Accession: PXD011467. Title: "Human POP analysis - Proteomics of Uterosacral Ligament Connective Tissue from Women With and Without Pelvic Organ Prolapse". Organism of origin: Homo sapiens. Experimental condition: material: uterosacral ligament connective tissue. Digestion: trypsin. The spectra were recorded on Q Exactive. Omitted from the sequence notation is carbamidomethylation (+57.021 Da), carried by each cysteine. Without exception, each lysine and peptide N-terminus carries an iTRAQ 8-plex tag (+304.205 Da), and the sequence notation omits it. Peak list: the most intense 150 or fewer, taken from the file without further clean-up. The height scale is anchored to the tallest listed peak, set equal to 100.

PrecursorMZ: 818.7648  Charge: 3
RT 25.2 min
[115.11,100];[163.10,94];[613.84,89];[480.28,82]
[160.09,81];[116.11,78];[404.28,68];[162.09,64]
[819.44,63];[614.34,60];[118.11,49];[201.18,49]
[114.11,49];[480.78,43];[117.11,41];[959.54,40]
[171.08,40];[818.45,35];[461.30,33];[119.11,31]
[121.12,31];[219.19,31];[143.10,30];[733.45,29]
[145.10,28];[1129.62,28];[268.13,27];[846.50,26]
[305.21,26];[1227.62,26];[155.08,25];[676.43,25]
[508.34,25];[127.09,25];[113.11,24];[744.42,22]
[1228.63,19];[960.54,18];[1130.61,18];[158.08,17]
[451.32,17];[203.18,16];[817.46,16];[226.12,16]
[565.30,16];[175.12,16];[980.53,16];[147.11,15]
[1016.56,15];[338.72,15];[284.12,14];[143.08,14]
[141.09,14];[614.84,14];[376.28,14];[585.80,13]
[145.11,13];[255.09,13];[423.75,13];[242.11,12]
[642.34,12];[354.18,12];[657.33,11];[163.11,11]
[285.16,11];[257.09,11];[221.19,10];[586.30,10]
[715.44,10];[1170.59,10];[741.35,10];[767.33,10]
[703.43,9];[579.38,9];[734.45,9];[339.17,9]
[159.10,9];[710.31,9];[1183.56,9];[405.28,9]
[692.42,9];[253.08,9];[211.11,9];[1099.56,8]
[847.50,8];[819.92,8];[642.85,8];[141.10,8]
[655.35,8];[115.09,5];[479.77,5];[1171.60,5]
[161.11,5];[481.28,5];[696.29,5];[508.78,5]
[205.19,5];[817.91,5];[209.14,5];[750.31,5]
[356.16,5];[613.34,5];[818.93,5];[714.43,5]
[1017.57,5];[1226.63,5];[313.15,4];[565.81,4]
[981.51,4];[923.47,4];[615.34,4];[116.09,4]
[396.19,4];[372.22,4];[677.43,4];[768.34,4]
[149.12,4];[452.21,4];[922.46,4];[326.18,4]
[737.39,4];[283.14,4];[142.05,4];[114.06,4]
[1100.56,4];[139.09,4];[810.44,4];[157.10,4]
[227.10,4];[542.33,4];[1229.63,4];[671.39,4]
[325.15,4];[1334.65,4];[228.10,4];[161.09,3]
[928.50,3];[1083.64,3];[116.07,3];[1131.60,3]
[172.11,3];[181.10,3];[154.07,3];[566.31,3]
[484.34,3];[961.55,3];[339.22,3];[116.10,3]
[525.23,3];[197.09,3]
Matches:
1. TGPP[Oxidation]GPSGISGPP[Oxidation]GP[Oxidation]P[Oxidation]GPAGK | very low, 35%
Observed mass: 2453.273 Da
Marked peaks: 113.11 is reporter ion, 114.11 is reporter ion, 115.11 is reporter ion, 116.10 is reporter ion, 116.11 is reporter ion, 117.11 is reporter ion, 118.11 is reporter ion, 119.11 is reporter ion, 121.12 is reporter ion, 226.12 is GPA internal, 242.11 is GPS internal, 268.13 is GPP[Oxidation] internal, 283.14 is GPAG internal, 284.12 is P[Oxidation]GP[Oxidation] internal, 305.21 is cleaved tag, 325.15 is GPP[Oxidation]G internal, 338.72 is y4++, 339.17 is P[Oxidation]GPA internal, 339.22 is y4++ M+1, 396.19 is P[Oxidation]GPAG internal, 423.75 is y6++, 451.32 is y1, 452.21 is PP[Oxidation]GPS internal, 480.28 is y7++, 480.78 is y7++ M+1, 481.28 is y7++ M+2, 508.34 is y2, 508.78 is y8++, 542.33 is b3-H2O, 565.30 is y9++, 579.38 is y3, 613.84 is y10++, 614.34 is y10++ M+1, 614.84 is y10++ M+2, 615.34 is y10++ M+3, 642.34 is y11++, 642.85 is y11++ M+1, 676.43 is y4, 677.43 is y4 M+1, 733.45 is y5, 734.45 is y5 M+1, 846.50 is y6, 847.50 is y6 M+1, 959.54 is y7, 960.54 is y7 M+1, 961.55 is y7 M+2, 1016.56 is y8, 1017.57 is y8 M+1, 1129.62 is y9